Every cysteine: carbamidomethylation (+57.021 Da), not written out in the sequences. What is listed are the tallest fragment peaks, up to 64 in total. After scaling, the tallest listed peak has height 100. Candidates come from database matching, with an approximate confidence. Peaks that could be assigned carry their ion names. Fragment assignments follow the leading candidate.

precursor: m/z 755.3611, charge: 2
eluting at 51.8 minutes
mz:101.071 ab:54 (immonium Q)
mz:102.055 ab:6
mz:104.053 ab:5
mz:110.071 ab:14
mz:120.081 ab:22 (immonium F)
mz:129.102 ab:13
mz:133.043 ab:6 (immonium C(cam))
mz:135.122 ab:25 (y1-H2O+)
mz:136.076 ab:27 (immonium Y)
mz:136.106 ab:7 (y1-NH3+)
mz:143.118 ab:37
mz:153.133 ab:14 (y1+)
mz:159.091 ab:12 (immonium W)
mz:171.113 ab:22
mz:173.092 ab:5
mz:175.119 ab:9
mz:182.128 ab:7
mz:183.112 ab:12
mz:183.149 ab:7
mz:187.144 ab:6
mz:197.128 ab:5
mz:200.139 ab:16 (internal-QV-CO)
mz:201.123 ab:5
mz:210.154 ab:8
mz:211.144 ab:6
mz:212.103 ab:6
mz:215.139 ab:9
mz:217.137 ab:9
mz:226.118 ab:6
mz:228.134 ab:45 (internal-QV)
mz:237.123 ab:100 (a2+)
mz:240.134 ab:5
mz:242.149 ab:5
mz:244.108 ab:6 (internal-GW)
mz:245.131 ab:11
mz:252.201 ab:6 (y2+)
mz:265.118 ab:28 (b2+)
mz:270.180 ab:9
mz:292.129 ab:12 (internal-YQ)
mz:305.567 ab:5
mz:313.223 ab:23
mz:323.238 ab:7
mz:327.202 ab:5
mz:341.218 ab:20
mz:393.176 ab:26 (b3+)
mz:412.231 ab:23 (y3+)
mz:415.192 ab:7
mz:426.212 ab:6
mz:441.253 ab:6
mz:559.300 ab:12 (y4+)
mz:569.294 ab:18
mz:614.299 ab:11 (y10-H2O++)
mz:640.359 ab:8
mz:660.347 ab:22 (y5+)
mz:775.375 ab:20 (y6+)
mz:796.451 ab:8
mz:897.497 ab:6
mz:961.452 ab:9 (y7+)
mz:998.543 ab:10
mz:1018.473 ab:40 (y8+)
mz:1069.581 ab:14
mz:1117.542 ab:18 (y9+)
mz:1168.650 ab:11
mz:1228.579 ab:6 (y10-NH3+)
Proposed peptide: TYQVGWDTFCVK[Label:13C(6)], 99%
Modified residues: a heavy SILAC label on K12 | Chemical formula: C63[13C]6H98N16O20S | Calculated monoisotopic mass: 1508.7065 Da | Share of listed intensity explained: 60% | Backbone bonds with an ion: 10 of 11 | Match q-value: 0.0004 | Protein match: Collagen alpha-1(XII) chain (Col12a1, Q60847) | Position in protein: 2214-2225 | Organism: Mus musculus | Precursor neutral mass: 1508.708 Da | Stretches of unproven order: T1-Y2

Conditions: Sample source (organism): Mus musculus. Sample details: treatment: pulsed SILAC heavy lysine diet. Protease used: trypsin. Fragmentation was done with HCD.